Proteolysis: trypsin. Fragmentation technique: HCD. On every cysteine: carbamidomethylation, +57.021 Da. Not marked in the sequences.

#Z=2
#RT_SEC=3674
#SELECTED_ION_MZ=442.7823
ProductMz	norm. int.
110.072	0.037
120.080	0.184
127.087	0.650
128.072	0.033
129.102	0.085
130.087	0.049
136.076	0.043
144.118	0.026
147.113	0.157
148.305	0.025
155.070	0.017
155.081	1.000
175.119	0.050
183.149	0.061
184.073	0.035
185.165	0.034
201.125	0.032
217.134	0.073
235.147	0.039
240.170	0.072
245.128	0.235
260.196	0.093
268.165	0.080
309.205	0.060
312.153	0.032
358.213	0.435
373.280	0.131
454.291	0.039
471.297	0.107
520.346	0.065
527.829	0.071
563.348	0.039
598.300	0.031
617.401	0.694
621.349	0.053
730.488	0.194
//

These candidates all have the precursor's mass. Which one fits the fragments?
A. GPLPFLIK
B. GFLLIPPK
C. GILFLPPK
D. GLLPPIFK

The answer is A, GPLPFLIK. How many b and y ions match? 9 for A, 1 for B, 1 for C and 1 for D.

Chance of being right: 0.99
Peaks accounted for:
147.11	y1
260.20	y2
373.28	y3
520.35	y4
617.40	y5
309.21	y5²⁺
730.49	y6
155.08	b2
268.17	b3
129.10	y1-H2O
130.09	y1-NH3
127.09	a2
240.17	a3
217.13	PF-CO internal
245.13	PF internal
358.21	LPF internal
471.30	LPFL internal
120.08	immonium F